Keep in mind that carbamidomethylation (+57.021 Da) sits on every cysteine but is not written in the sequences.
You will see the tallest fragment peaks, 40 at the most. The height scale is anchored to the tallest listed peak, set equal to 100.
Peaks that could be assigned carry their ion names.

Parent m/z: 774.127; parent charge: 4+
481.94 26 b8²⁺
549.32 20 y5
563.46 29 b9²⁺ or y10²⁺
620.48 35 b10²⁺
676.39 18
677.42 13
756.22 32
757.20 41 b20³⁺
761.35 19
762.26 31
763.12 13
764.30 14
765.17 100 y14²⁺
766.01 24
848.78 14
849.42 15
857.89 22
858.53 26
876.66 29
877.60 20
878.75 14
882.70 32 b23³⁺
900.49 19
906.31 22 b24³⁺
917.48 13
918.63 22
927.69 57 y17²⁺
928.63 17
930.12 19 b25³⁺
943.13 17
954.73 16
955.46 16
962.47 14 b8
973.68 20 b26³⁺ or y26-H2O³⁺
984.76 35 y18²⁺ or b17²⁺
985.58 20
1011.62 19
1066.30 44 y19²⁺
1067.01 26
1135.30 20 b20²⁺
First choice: RPTCGQYVYNPNIHPGITAEFQTAAMR selected as M+1 (probable)
Modified residues: only the fixed ones | Monoisotopic mass: 3091.4756 Da | Bond coverage: 8 of 26 | Neutral mass: 3092.479 Da (M+1 peak) | Residues whose order the peaks leave open: R1-V8, Y9-N10, P11-I13, H14-E20, F21-Q22, M26-R27

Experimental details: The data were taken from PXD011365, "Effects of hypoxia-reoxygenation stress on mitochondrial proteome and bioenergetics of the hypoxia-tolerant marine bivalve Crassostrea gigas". The sample comes from Magallana gigas. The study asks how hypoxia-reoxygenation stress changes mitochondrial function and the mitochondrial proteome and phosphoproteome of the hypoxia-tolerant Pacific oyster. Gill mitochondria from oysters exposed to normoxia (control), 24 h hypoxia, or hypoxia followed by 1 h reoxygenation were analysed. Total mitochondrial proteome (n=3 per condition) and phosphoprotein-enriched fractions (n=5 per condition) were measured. The digestion used trypsin. Fragments were measured at unit resolution, so match them within 0.5 m/z.